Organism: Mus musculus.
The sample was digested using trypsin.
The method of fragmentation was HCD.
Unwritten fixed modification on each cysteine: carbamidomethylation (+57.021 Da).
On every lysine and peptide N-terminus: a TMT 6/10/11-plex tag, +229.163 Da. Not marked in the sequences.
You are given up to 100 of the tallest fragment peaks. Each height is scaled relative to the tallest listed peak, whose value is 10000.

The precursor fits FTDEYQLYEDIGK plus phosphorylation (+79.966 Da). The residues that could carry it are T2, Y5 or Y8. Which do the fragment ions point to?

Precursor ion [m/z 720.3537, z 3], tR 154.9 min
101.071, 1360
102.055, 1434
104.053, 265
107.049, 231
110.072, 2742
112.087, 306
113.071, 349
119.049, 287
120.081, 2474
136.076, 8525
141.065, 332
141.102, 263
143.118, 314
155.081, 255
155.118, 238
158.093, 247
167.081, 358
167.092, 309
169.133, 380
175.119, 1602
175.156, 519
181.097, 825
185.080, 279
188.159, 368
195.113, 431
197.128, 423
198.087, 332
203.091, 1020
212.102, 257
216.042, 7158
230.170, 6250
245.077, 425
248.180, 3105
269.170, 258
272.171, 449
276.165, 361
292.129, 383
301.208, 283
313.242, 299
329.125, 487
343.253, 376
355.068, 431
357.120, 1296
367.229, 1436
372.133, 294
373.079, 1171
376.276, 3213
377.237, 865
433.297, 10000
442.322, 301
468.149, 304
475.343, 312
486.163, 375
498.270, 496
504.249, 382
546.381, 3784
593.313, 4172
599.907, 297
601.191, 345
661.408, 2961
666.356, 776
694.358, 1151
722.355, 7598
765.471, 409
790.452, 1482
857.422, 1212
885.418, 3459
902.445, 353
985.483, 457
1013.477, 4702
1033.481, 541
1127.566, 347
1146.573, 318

Fits Y8, not Y5: b5 at 885.418, b6 at 1013.477 and y6 at 1033.481. Evidence: b3 at 593.313, b4 at 722.355 and b6 at 1013.477. Fits Y8. Does not fit T2. The modified residue is Y8: FTDEYQLY(ph)EDIGK.

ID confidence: confident
Labelled peaks: 101.071 (Imm-Q); 102.055 (Imm-E); 120.081 (Imm-F); 136.076 (Imm-Y); 216.042 (Imm-Y(ph)); 230.170 (cleaved tag); 245.077 (internal DE); 292.129 (internal YQ); 329.125 (internal LY(ph)-CO); 355.068 (internal Y(ph)E-H2O); 357.120 (internal LY(ph)); 373.079 (internal Y(ph)E); 376.276 (y1); 377.237 (b1); 433.297 (y2); 468.149 (internal LY(ph)E-H2O); 486.163 (internal LY(ph)E); 546.381 (y3); 593.313 (b3); 601.191 (internal LY(ph)ED); 661.408 (y4); 694.358 (a4); 722.355 (b4); 790.452 (y5); 857.422 (a5); 885.418 (b5); 985.483 (a6); 1013.477 (b6); 1033.481 (y6); 1146.573 (y7)